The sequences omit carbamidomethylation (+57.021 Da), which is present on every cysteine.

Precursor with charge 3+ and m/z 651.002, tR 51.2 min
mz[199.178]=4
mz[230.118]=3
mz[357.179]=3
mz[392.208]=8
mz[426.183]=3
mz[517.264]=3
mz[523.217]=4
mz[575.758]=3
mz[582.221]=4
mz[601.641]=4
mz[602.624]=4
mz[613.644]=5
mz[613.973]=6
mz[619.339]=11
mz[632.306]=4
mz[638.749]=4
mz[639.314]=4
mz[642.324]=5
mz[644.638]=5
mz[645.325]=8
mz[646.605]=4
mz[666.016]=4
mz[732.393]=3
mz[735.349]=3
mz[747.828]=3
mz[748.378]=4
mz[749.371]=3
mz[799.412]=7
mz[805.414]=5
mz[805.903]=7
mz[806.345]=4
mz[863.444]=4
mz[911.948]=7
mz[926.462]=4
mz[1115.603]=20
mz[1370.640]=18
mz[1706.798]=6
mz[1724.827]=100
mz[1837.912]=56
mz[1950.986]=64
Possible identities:
1. ILDNENHPVSNVNITSGK (prob. 0.90)
Theoretical neutral mass: 1949.9807 Da
Share of listed intensity explained: 68%
Bond coverage: 7 of 17
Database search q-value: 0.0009
Neutral mass: 1949.984 Da
Cleavage: one end was not made by the enzyme
Order taken from the database: E5-H7, P8-V12, N13-I14, T15-K18
Peak annotations:
mz[199.178]=4 = a2
mz[230.118]=3 = ?
mz[357.179]=3 = ?
mz[392.208]=8 = y4
mz[426.183]=3 = ?
mz[517.264]=3 = ?
mz[523.217]=4 = ?
mz[575.758]=3 = ?
mz[582.221]=4 = ?
mz[601.641]=4 = ?
mz[602.624]=4 = ?
mz[613.644]=5 = ?
mz[613.973]=6 = ?
mz[619.339]=11 = y6
mz[632.306]=4 = ?
mz[638.749]=4 = ?
mz[639.314]=4 = ?
mz[642.324]=5 = ?
mz[644.638]=5 = ?
mz[645.325]=8 = precursor-NH3+++
mz[646.605]=4 = ?
mz[666.016]=4 = ?
mz[732.393]=3 = ?
mz[735.349]=3 = ?
mz[747.828]=3 = ?
mz[748.378]=4 = y14++
mz[749.371]=3 = ?
mz[799.412]=7 = ?
mz[805.414]=5 = y15++
mz[805.903]=7 = ?
mz[806.345]=4 = ?
mz[863.444]=4 = ?
mz[911.948]=7 = ?
mz[926.462]=4 = ?
mz[1115.603]=20 = y11
mz[1370.640]=18 = ?
mz[1706.798]=6 = y16-H2O
mz[1724.827]=100 = y16
mz[1837.912]=56 = y17
mz[1950.986]=64 = precursor

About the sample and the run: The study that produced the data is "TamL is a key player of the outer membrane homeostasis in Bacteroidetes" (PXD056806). Sampled organism(s): Flavobacterium johnsoniae. Sample conditions: medium: CYE medium. Proteolytic enzyme: trypsin. What were the spectra measured on? timsTOF Pro.